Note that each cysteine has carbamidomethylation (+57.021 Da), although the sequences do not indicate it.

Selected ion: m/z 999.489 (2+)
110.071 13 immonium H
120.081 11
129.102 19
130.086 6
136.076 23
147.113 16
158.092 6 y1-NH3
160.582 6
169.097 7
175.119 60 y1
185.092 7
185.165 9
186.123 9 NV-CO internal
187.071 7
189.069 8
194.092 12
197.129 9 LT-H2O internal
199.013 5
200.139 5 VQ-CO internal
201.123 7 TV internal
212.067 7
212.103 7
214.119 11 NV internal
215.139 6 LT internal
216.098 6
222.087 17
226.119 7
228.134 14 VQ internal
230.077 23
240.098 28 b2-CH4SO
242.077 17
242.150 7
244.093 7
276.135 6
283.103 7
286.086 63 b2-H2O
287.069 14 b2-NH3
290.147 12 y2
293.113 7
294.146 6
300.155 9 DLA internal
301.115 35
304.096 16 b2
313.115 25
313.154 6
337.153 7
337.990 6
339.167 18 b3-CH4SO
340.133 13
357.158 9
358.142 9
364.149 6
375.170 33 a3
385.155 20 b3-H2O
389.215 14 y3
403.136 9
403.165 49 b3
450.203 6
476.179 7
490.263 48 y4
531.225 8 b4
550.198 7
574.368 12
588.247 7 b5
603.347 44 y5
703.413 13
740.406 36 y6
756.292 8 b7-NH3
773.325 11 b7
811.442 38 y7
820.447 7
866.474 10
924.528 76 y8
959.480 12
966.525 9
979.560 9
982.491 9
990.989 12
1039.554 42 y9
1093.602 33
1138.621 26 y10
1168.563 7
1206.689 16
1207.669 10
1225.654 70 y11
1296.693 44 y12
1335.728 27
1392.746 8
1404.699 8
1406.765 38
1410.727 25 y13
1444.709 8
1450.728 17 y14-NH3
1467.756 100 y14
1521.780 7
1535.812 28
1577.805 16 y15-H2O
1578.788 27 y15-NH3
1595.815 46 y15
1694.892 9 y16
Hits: {"[+42.0106]-M[+15.9949]NVQGNASVDLAHLTVDR": "65%"}
Measured neutral mass: 1996.963 Da

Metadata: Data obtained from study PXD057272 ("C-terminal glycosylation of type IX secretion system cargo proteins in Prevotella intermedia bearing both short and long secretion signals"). The sample comes from Prevotella intermedia ATCC 25611 = DSM 20706. Experimental condition: strain: ATCC 25611; medium: brain-heart infusion and tryptic soy broth with hemin, vitamin K and cysteine; time: 24 h growth. Digestion protease: trypsin. Data were collected on Orbitrap Fusion Lumos.